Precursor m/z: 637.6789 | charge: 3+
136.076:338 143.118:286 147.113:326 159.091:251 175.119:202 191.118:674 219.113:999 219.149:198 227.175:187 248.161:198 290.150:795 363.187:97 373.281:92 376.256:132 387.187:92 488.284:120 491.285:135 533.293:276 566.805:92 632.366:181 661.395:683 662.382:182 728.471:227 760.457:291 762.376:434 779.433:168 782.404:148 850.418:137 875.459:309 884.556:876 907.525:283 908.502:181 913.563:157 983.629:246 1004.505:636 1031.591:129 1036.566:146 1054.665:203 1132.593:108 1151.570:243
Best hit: none found
Precursor neutral mass: 1910.015 Da
Seems to contain ions of: AFAVGVQQVLLK [z=2] - 147.11 [y1]; 219.11 [b2]; 290.15 [b3]; 373.28 [y3]; 728.47 [y6]; 884.56 [y8]; 983.63 [y9]; 1054.67 [y10]

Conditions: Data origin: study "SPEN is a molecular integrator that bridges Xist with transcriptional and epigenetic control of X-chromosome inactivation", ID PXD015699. The specimen is from Mus musculus. Sample details: material: nuclear extract; extract: GFP-trap immunoprecipitate. Cleaved with trypsin. Fragmentation by HCD; spectra measured on Q Exactive HF-X.